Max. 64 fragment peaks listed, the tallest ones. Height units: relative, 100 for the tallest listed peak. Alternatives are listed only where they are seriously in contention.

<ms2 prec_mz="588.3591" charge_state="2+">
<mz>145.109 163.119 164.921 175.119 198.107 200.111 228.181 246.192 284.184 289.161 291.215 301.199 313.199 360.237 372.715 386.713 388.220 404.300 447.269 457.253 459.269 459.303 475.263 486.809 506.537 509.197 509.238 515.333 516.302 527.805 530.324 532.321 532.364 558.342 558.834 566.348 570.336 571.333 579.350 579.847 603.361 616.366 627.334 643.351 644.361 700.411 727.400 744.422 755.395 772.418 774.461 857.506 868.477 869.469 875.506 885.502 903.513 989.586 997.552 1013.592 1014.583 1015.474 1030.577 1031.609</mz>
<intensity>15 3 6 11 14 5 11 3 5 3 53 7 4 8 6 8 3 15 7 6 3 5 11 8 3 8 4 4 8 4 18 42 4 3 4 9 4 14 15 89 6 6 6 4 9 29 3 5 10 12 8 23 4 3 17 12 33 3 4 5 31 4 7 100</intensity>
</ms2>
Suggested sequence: (itraq4)-RTNQQLK(itraq4), 99%
PTMs: an iTRAQ 4-plex tag on the N-terminus and an iTRAQ 4-plex tag on K7
Formula: C44[13C]6H90N16[15N]2O14
Calculated monoisotopic mass: 1174.7026 Da
Bond coverage: 6 of 6
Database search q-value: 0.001
Organism: Mus musculus
Peak identities:
  291.22 y1
  404.30 y2
  774.46 y5
  875.51 y6
  516.30 b3
  644.36 b4
  772.42 b5
  386.71 b5++
  885.50 b6
  515.33 y3-NH3
  627.33 b4-NH3
  755.40 b5-NH3
  868.48 b6-NH3
  616.37 a4
  744.42 a5
  857.51 a6
  579.35 p-H2O++
  579.85 p-NH3++
  145.11 tag ion

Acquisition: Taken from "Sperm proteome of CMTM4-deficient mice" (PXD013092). In terms of species, the sample is from Mus musculus. Protein digestion was performed with trypsin. The peptides were measured on Q Exactive.